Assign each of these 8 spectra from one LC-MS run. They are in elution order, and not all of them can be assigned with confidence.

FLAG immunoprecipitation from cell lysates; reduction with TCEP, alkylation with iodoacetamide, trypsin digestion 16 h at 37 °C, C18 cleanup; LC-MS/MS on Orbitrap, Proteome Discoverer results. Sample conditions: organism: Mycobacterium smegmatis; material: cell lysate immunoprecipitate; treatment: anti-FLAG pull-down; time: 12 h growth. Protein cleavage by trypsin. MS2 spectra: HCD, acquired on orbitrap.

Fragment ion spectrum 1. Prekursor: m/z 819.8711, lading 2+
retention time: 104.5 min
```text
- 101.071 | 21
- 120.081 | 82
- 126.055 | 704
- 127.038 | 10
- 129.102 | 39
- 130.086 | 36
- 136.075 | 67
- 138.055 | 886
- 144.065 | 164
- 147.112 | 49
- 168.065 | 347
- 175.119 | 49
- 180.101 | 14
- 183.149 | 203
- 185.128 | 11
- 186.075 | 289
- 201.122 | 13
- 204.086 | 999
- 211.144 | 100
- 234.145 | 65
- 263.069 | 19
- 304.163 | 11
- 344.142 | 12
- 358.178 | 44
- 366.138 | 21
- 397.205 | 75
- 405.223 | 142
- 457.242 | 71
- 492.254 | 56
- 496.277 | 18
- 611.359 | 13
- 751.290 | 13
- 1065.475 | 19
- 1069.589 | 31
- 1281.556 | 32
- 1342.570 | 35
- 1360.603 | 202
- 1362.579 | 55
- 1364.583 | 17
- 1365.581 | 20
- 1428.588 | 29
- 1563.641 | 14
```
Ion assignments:
mz,ion
120.081,imm F
129.102,y1-H2O
130.086,y1-NH3
136.075,imm Y
147.112,y1
183.149,a2
211.144,b2
234.145,y2
358.178,b3
397.205,y3
496.277,y4
1065.475,y9
1281.556,y11
1428.588,y12
Possible sequences: {"PIM[+15.9949]DTDGSYFVYSK": "very likely"}
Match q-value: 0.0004

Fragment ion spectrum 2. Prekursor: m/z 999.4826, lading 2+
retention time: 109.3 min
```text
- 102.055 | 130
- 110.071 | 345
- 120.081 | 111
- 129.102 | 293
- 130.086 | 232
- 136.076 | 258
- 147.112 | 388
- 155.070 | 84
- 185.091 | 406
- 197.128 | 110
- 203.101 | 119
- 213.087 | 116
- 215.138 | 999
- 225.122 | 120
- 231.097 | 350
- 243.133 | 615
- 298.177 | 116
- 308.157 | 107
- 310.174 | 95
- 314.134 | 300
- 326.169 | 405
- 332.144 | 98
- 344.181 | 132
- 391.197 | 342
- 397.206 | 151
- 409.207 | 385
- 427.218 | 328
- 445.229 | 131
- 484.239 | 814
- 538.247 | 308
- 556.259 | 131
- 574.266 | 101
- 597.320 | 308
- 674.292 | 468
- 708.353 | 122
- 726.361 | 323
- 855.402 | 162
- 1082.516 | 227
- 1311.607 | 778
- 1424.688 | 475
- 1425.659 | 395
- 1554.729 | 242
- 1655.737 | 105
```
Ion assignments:
mz,ion
102.055,a1
129.102,y1-H2O
130.086,y1-NH3
136.076,imm Y
147.112,y1
185.091,internal-TT-H2O
203.101,internal-TT
213.087,internal-TE-H2O
215.138,a2
225.122,b2-H2O
231.097,internal-TE
243.133,b2
310.174,y2
314.134,internal-TTE-H2O
326.169,b3-H2O
332.144,internal-TTE
344.181,b3
397.206,y3
427.218,b4-H2O
445.229,b4
484.239,y4
556.259,b5-H2O
574.266,b5
597.320,y5
708.353,y6-H2O
726.361,y6
855.402,y7
1082.516,y9
1311.607,y11
1424.688,y12
Possible sequences: {"ELTTEIDNNIEQ[+0.9840]ISSYK": "near certain"}
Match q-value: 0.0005

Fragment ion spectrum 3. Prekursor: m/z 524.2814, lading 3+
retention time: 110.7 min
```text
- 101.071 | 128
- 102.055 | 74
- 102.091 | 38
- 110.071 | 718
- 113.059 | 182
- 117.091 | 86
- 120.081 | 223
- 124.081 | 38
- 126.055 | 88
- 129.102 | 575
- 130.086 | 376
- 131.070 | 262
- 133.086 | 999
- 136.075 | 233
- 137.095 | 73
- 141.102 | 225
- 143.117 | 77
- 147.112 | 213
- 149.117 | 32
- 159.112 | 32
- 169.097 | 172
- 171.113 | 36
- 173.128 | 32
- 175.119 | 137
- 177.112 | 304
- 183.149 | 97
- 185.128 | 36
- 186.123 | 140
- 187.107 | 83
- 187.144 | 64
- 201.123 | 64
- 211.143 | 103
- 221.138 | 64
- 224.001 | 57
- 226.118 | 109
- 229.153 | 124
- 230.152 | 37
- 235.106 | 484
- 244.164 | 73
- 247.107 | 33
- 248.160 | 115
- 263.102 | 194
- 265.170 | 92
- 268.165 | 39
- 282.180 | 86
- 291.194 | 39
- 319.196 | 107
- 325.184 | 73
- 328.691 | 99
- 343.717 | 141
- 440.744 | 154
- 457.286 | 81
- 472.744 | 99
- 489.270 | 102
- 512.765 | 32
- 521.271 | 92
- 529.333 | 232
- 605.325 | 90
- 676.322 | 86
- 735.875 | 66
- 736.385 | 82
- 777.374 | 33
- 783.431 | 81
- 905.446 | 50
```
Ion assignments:
mz,ion
101.071,imm Q
102.055,imm E
110.071,imm H
120.081,imm F
129.102,y1-H2O
130.086,y1-NH3
147.112,y1
230.152,y2-H2O
235.106,a2
248.160,y2
263.102,b2
265.170,y5²⁺
282.180,internal-PLA
319.196,y3
325.184,y6-NH3²⁺
529.333,y5
605.325,y10²⁺
777.374,b6
Possible sequences: {"DFVK[+57.0215]TEQHPLATK": "likely", "DFVKTE[+57.0215]QHPLATK": "long shot"}
Too few site-determining ions to place the modification firmly.

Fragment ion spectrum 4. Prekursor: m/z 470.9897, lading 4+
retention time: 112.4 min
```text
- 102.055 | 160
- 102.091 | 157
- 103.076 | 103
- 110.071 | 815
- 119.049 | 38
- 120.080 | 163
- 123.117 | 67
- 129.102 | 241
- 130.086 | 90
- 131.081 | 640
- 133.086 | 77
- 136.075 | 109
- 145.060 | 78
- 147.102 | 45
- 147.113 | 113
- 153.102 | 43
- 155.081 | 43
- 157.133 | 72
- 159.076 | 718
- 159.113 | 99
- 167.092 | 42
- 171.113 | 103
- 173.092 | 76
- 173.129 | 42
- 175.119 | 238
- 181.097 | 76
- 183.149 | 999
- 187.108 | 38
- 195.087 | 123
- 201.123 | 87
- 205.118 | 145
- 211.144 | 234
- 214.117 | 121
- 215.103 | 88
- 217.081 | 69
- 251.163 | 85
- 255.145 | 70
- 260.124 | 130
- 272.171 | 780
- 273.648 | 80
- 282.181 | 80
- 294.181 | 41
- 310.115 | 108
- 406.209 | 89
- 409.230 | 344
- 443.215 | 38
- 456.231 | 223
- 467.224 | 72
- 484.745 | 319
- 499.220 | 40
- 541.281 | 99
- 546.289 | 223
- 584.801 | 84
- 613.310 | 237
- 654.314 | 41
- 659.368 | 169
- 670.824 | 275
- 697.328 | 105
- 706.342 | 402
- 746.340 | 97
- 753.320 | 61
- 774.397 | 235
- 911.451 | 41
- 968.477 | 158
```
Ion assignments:
mz,ion
102.055,imm E
131.081,a2
159.076,b2
175.119,y1
255.145,y2-NH3
260.124,a3
272.171,y2
456.231,b8²⁺
484.745,b9²⁺
911.451,b8
968.477,b9
Possible sequences: {"ASEPQRIEGASGEPPTPR as its M+2 isotope": "toss-up"}

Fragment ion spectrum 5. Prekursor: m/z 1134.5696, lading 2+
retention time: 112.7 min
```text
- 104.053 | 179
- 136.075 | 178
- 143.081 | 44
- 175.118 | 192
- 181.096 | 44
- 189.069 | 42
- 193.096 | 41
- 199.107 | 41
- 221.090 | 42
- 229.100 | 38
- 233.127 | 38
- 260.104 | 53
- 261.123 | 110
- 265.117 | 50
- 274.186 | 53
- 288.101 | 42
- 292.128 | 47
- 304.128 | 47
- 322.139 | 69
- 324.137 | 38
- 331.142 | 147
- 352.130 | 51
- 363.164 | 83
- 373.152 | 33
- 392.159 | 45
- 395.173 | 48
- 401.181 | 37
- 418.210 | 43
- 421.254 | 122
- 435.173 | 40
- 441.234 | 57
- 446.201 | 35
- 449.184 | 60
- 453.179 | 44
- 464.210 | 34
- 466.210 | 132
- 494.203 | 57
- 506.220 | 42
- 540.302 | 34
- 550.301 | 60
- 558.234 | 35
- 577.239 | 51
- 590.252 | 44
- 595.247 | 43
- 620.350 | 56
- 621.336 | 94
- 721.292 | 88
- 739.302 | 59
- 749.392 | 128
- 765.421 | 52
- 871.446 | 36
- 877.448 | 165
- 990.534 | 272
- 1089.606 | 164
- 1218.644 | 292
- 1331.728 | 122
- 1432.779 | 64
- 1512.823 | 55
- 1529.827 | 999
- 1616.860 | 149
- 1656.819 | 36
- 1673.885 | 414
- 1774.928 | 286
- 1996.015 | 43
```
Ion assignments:
mz,ion
104.053,imm M
136.075,imm Y
143.081,b2
175.118,y1
181.096,internal-PT-H2O
189.069,internal-MG
193.096,internal-GY-CO
199.107,internal-PT
221.090,internal-GY
260.104,internal-AMG
265.117,internal-YT
274.186,y2
304.128,internal-GYT-H2O
322.139,internal-GYT
331.142,b4
352.130,internal-MGY
421.254,y3
441.234,internal-PTIE
453.179,internal-MGYT
466.210,a5
494.203,b5
540.302,internal-PTIEV
550.301,y4
577.239,b6-H2O
595.247,b6
621.336,y5
721.292,b8-H2O
739.302,b8
749.392,y6
765.421,y13²⁺
877.448,y7
990.534,y8
1089.606,y9
1218.644,y10
1331.728,y11
1432.779,y12
1529.827,y13
1616.860,y14
1673.885,y15
1774.928,y16
Possible sequences: {"AAMGYTGSPTIEVLQQAQ[+0.9840]FVR": "very likely", "AAMGYTGSPTIEVLQQ[+0.9840]AQFVR": "long shot"}
Too few site-determining ions to place the modification firmly.
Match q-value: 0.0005

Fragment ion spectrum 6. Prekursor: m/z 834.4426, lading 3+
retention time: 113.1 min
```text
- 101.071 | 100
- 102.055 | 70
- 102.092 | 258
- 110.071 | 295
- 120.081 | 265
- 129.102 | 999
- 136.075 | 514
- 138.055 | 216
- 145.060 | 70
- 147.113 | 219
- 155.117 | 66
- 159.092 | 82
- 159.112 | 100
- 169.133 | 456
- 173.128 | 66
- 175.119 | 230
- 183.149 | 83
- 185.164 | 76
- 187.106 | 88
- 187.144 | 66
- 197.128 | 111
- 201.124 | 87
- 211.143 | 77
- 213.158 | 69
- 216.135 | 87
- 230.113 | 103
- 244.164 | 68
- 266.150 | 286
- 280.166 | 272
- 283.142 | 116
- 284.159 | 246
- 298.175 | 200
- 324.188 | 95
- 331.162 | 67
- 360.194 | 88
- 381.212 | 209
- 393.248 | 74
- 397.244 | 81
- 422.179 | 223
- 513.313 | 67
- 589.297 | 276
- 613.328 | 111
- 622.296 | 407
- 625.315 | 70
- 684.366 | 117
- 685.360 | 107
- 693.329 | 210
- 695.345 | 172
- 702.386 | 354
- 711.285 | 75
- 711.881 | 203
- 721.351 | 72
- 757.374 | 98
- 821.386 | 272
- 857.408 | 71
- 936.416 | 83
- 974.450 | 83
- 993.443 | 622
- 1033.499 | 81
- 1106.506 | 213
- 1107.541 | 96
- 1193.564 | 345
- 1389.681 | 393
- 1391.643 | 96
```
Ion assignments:
mz,ion
101.071,imm Q
129.102,a2
175.119,y1
266.150,internal-PVS-H2O
280.166,internal-SPL-H2O
284.159,internal-PVS
298.175,internal-SPL
397.244,internal-SLPV
422.179,y3
622.296,y5
693.329,y6
695.345,y13²⁺
821.386,y7
936.416,y8
993.443,y9
1106.506,y10
1193.564,y11
1389.681,y13
Possible sequences: {"GVLLTQ[+0.9840]SPLSLPVSLGDQASISC[+57.0215]R as its M+2 isotope": "very likely"}

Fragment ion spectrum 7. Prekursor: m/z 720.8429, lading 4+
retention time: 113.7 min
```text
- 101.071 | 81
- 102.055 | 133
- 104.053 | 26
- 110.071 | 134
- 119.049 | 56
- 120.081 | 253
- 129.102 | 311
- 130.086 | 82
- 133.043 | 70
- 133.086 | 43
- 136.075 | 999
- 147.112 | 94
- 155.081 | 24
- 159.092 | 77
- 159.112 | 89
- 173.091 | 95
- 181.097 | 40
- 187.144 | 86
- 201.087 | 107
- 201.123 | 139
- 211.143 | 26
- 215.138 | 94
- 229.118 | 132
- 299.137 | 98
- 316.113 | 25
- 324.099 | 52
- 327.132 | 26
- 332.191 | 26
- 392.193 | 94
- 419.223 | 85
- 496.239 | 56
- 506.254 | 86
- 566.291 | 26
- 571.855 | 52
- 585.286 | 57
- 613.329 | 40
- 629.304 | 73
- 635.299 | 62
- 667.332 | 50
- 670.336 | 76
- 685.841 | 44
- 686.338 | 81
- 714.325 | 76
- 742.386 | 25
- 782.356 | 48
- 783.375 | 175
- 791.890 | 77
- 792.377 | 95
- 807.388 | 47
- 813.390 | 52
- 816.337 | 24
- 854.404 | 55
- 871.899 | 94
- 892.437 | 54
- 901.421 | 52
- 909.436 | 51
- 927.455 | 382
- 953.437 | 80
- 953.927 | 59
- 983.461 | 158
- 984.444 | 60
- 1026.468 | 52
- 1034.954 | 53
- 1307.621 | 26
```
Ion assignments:
mz,ion
101.071,imm Q
102.055,imm E
120.081,imm F
129.102,y1-H2O
130.086,y1-NH3
133.043,imm C(cam)
136.075,imm Y
147.112,y1
173.091,y4-NH3²⁺
201.087,internal-EA
201.123,a2
211.143,internal-LP
229.118,b2
299.137,internal-YY-CO
316.113,internal-AED
324.099,internal-YC[+57.0215]
327.132,internal-YY
419.223,y5
566.291,y6
667.332,y7
909.436,y9-H2O
927.455,y9
Possible sequences: {"VEAEDVGVYYC[+57.0215]ANLQELPYTFGGGTK": "very likely", "LEKEIETYHNLLEGGQEDFESSGAGK": "long shot"}
More than one sequence is compatible with the scan.
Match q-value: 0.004

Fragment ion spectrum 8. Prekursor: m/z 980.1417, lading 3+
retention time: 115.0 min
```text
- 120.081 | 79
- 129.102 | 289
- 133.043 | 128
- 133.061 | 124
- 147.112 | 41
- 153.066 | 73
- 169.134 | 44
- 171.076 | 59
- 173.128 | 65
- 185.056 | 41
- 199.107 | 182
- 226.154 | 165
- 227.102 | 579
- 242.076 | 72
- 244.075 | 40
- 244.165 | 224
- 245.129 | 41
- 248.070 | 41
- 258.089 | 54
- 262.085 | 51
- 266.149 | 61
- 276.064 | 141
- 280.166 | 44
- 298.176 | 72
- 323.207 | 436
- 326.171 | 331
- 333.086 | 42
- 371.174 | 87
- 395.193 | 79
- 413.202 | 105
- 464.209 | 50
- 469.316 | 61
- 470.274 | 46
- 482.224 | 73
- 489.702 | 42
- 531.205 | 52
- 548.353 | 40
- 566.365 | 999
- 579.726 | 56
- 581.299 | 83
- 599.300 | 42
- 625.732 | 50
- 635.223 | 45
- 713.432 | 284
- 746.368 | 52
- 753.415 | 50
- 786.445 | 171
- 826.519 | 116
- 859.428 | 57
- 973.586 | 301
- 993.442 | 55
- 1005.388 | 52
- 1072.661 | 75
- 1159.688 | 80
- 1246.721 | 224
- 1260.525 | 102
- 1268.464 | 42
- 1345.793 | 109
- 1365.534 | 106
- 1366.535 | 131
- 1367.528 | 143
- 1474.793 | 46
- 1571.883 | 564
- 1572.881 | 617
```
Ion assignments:
mz,ion
120.081,imm F
129.102,y1-H2O
133.043,imm C(cam)
147.112,y1
199.107,internal-PE-CO
226.154,y2-H2O
227.102,internal-PE
244.075,internal-C[+57.0215]T-H2O
244.165,y2
245.129,internal-FP
248.070,a2
262.085,internal-C[+57.0215]T
276.064,b2
280.166,internal-TVP-H2O
298.176,internal-TVP
323.207,internal-PPK
326.171,internal-VPE
333.086,b3
413.202,internal-PEVS
469.316,y4
470.274,internal-FPPK
566.365,y5
599.300,internal-PEVSSV
625.732,b10-H2O²⁺
713.432,y6
786.445,y14²⁺
826.519,y7
973.586,y8
1072.661,y9
1159.688,y10
1246.721,y11
1268.464,b10
1345.793,y12
1367.528,b11
1571.883,y14
1572.881,y14 isotope
Possible sequences: {"DC[+57.0215]GC[+57.0215]KP[+15.9949]C[+57.0215]IC[+57.0215]TVPEVSSVFIFPPKPK": "likely"}